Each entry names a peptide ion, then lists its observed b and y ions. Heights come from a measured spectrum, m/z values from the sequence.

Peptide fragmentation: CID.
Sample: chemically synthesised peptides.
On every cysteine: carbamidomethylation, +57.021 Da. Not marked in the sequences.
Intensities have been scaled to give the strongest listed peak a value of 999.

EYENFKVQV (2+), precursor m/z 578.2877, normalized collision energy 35
246.145   143 [y_2+] | 293.113   95 [b_2+] | 345.213   95 [y_3+] | 422.156   95 [b_3+] | 455.719   143 [b_7++] | 473.308   999 [y_4+] | 519.748   809 [b_8++] | 620.377   190 [y_5+]
683.267   238 [b_5+] | 734.420   238 [y_6+] | 863.462   190 [y_7+] | 910.430   190 [b_7+] | 1038.489   48 [b_8+]

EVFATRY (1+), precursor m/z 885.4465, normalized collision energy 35
338.182   30 [y_2+] | 376.187   40 [b_3+] | 439.230   30 [y_3+] | 447.224   40 [b_4+] | 510.267   50 [y_4+] | 548.271   40 [b_5+] | 657.336   70 [y_5+] | 704.373   819 [b_6+]
756.404   999 [y_6+]

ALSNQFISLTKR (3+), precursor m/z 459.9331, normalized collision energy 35
185.128   60 [b_2+] | 432.769   10 [y_7++] | 553.819   40 [y_9++] | 597.336   999 [y_10++] | 602.340   20 [b_11++] | 604.378   20 [y_5+] | 653.878   20 [y_11++]

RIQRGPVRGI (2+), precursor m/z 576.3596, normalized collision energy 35
345.224   30 [y_3+] | 398.251   89 [b_3+] | 404.251   30 [b_7++] | 441.767   45 [y_8++] | 444.293   30 [y_4+] | 482.302   671 [b_8++] | 498.309   432 [y_9++] | 510.812   999 [b_9++]
541.346   119 [y_5+] | 554.352   313 [b_4+] | 598.367   447 [y_6+] | 754.468   89 [y_7+] | 807.495   60 [b_7+] | 882.527   30 [y_8+] | 995.611   104 [y_9+]

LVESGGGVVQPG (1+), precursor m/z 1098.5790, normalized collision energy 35
600.299   20 [b_7+] | 670.352   10 [y_8+] | 699.367   140 [b_8+] | 757.384   10 [y_9+] | 798.436   250 [b_9+] | 886.427   20 [y_10+] | 926.494   999 [b_10+] | 1023.547   20 [b_11+]

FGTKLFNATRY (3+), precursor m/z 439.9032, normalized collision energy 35
182.081   30 [y_1+] | 205.097   120 [b_2+] | 220.119   10 [y_3++] | 255.637   50 [y_4++] | 274.166   10 [b_5++] | 306.145   20 [b_3+] | 312.659   100 [y_5++] | 338.182   130 [y_2+]
347.700   50 [b_6++] | 386.193   60 [y_6++] | 404.721   140 [b_7++] | 434.240   190 [b_4+] | 439.230   30 [y_3+] | 490.764   10 [b_9++] | 506.782   80 [y_8++] | 510.267   460 [y_4+]
547.324   60 [b_5+] | 557.306   559 [y_9++] | 568.814   90 [b_10++] | 585.817   999 [y_10++] | 624.310   200 [y_5+] | 694.392   80 [b_6+] | 771.378   30 [y_6+] | 808.435   40 [b_7+]
884.462   20 [y_7+]